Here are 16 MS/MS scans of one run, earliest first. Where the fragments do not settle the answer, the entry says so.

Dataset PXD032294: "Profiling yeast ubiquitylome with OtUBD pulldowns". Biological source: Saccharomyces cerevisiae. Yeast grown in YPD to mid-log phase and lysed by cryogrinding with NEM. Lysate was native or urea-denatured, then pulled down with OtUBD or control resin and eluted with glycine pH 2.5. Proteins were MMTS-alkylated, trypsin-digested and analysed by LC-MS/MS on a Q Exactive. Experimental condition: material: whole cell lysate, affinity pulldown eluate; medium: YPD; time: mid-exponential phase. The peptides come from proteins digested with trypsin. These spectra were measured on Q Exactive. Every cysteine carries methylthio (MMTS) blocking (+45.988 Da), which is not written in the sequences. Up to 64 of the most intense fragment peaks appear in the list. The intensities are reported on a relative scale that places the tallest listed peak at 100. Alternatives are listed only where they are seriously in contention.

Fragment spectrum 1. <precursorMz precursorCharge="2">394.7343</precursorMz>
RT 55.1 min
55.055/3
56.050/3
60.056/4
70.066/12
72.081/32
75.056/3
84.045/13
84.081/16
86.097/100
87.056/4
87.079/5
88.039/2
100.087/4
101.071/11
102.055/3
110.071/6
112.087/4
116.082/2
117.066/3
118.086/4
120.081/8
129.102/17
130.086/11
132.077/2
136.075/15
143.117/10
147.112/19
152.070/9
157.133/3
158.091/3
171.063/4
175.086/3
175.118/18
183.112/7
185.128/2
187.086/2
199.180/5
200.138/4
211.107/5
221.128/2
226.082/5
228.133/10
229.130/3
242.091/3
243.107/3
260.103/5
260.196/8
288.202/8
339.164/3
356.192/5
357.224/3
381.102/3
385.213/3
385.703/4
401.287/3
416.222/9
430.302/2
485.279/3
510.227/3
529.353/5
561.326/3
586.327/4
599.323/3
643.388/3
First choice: unknown

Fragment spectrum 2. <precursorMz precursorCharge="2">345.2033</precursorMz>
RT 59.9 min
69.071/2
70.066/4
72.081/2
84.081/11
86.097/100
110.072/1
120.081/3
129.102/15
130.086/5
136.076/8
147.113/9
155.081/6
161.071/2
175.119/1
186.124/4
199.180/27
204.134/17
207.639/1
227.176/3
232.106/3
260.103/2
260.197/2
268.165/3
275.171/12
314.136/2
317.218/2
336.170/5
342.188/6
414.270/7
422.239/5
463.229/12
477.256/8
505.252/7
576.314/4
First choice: GPIFGAK
Confidence: tentative
Matched peaks: 70.066 -> imm(P); 84.081 -> imm(K-NH3); 86.097 -> imm(L/I); 120.081 -> imm(F); 129.102 -> y1-H2O; 130.086 -> y1-NH3; 147.113 -> y1; 155.081 -> b2; 268.165 -> b3; 275.171 -> y3; 422.239 -> y4

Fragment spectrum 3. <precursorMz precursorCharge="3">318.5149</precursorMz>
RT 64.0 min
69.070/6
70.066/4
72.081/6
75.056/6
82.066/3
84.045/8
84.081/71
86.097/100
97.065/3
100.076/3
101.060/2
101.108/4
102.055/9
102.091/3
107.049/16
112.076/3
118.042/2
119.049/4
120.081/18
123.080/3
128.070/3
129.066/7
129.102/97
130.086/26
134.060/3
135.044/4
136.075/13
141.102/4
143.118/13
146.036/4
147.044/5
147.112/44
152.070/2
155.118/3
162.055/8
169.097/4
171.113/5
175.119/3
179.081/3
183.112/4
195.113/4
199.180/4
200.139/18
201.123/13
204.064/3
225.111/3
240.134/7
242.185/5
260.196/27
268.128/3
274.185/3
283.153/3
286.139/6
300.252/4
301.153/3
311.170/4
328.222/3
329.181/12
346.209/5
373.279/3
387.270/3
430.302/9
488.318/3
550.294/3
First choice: KIFGVCLK
Confidence: doubtful
Matched peaks: 72.081 -> imm(V); 84.081 -> imm(K-NH3); 86.097 -> imm(L/I); 101.108 -> a1; 120.081 -> imm(F); 129.102 -> y1-H2O; 130.086 -> y1-NH3; 147.112 -> y1; 242.185 -> b2; 260.196 -> y2

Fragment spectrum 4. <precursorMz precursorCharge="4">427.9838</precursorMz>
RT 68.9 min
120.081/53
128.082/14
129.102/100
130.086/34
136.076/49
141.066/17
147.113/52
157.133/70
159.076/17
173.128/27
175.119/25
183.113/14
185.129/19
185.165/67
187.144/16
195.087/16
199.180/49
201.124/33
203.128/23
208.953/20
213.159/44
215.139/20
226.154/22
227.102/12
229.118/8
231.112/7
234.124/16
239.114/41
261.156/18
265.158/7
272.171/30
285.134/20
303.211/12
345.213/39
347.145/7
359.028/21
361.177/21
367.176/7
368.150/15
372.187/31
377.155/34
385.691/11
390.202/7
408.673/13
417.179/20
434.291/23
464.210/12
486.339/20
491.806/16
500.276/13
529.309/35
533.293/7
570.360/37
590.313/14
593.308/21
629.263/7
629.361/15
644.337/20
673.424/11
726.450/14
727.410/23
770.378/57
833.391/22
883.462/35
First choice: unassigned

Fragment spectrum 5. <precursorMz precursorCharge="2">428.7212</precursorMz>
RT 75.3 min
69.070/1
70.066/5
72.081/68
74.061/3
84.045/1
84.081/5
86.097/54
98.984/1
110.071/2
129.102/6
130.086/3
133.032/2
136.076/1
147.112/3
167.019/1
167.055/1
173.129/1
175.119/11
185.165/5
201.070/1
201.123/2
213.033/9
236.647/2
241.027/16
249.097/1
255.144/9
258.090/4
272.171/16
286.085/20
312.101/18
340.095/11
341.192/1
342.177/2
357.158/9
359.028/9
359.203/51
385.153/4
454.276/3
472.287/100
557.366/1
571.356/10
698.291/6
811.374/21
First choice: unknown

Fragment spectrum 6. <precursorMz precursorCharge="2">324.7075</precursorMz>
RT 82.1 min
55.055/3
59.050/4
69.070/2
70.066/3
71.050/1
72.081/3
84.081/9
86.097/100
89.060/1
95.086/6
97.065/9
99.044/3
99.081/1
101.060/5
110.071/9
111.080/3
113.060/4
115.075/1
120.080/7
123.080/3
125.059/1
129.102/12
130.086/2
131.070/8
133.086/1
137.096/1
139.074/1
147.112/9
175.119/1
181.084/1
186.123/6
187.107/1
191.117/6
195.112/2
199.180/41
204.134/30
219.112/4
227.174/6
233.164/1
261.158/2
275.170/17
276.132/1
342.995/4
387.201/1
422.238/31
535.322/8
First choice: no peptide assigned

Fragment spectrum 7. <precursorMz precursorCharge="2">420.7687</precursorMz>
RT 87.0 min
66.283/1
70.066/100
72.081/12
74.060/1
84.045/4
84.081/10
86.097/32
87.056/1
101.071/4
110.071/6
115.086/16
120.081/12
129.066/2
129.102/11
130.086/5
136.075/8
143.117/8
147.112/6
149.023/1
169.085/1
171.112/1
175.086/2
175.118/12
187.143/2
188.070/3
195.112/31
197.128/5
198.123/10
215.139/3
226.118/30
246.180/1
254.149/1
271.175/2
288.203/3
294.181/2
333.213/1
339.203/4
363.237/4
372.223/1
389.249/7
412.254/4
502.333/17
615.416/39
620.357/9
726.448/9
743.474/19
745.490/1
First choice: PQLLTLR
Confidence: fairly confident
Matched peaks: 70.066 -> imm(P); 74.060 -> imm(T); 84.045 -> imm(Q-NH3); 86.097 -> imm(L/I); 101.071 -> imm(Q); 175.118 -> y1; 187.143 -> internal LT-CO; 197.128 -> internal LT-H2O; 198.123 -> a2; 215.139 -> internal LT; 226.118 -> b2; 271.175 -> y2-NH3; 288.203 -> y2; 339.203 -> b3; 363.237 -> y6-H2O++; 372.223 -> y3-NH3; 389.249 -> y3; 412.254 -> parent-NH3++; 502.333 -> y4; 615.416 -> y5; 726.448 -> y6-NH3; 743.474 -> y6

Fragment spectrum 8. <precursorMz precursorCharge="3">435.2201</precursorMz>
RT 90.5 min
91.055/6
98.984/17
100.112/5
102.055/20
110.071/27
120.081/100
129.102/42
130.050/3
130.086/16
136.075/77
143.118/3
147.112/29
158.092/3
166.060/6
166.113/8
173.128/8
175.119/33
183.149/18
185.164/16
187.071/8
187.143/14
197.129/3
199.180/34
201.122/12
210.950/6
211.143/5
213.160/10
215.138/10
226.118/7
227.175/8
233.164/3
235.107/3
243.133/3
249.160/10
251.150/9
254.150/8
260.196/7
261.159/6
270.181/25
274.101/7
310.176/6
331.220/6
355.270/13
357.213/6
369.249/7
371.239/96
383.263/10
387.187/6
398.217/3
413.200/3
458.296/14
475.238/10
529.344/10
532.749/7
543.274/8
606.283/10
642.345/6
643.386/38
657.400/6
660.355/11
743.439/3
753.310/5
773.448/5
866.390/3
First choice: no peptide assigned

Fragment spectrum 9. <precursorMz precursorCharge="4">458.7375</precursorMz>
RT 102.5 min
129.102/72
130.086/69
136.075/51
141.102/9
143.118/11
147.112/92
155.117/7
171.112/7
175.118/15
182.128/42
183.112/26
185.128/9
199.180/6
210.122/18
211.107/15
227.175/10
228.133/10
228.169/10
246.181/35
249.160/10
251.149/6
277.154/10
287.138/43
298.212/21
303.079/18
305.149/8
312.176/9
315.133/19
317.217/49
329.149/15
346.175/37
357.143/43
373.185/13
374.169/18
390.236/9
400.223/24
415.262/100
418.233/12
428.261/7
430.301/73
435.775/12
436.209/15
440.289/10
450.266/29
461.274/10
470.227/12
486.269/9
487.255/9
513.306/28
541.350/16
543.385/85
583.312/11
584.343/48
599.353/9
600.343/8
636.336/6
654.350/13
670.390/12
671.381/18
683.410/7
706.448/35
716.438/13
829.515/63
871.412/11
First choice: not identified

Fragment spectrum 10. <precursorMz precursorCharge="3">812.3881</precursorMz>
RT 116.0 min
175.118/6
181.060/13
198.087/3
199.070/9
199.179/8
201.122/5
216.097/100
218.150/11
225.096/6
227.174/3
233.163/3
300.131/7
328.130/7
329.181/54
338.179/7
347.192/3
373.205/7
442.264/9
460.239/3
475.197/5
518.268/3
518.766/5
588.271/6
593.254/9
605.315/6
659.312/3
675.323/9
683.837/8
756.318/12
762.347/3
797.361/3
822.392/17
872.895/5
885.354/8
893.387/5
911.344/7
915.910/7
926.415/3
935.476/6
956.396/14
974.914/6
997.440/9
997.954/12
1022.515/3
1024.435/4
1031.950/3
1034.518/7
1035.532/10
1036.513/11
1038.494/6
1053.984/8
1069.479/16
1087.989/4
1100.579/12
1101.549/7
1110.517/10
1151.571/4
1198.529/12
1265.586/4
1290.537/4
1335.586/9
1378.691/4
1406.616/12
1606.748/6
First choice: no reliable match

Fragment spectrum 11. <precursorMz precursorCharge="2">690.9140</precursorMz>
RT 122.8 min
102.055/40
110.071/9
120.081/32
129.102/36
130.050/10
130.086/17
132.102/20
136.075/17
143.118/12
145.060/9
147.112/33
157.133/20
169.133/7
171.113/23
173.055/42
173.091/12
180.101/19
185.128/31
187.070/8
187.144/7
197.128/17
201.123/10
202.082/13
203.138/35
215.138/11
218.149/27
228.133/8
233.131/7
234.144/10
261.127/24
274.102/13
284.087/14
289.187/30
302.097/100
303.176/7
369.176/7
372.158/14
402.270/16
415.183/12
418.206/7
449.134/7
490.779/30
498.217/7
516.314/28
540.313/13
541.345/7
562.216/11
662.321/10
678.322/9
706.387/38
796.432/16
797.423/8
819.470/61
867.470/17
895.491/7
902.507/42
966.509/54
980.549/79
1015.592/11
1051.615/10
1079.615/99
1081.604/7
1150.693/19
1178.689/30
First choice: no confident match

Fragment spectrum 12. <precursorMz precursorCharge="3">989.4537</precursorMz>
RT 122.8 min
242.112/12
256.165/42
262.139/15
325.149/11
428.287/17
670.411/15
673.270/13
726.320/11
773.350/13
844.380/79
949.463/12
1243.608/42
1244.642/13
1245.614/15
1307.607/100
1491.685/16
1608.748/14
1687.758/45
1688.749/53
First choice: none found

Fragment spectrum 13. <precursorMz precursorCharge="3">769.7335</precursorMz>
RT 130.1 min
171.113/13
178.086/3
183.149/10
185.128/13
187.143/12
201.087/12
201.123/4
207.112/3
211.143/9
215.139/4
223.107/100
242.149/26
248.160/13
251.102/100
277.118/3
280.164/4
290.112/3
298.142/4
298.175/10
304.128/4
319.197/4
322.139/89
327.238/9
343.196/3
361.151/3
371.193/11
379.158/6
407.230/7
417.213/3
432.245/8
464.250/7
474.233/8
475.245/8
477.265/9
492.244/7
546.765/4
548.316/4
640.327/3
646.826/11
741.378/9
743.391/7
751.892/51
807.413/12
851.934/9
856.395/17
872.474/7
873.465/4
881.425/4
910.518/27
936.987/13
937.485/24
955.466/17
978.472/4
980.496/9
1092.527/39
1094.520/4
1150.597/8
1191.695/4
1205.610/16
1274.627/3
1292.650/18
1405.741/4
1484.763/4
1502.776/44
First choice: no peptide assigned

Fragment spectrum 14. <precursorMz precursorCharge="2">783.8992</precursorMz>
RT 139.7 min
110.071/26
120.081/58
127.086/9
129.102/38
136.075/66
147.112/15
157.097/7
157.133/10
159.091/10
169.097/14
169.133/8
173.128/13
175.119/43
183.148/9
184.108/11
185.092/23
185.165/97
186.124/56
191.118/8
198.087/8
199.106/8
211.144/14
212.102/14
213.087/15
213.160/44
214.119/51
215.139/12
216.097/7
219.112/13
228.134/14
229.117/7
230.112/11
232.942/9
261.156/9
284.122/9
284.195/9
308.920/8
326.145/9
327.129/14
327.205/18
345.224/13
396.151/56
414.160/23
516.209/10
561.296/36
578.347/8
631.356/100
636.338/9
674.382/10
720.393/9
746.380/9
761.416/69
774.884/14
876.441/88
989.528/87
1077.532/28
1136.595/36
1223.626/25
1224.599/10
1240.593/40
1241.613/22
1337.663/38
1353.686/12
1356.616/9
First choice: QTNSFLDSLSEAVR
Confidence: fairly confident
Matched peaks: 120.081 -> imm(F); 175.119 -> y1; 212.102 -> b2-H2O; 213.087 -> b2-NH3; 230.112 -> b2; 326.145 -> b3-H2O; 327.129 -> b3-NH3; 345.224 -> y3; 414.160 -> b4-NH3; 561.296 -> y5; 674.382 -> y6; 761.416 -> y7; 774.884 -> parent-H2O++; 876.441 -> y8; 989.528 -> y9; 1136.595 -> y10; 1223.626 -> y11; 1337.663 -> y12

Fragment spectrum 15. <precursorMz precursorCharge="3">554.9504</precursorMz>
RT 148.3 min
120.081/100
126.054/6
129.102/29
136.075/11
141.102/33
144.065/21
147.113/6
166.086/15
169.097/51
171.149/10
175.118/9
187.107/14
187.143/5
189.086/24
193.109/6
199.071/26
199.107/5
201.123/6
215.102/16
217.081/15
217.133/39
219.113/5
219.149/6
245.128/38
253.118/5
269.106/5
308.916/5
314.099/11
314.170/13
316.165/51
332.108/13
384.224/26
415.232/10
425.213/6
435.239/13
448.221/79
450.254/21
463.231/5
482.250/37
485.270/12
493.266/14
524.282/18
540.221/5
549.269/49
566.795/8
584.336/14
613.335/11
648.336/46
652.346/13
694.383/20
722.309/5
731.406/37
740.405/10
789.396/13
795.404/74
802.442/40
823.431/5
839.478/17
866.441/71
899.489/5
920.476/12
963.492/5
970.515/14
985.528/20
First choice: no peptide assigned

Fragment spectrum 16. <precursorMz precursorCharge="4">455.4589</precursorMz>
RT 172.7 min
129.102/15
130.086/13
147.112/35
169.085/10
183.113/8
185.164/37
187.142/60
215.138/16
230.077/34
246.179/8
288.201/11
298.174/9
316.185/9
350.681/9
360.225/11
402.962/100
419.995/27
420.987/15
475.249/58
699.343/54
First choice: no peptide assigned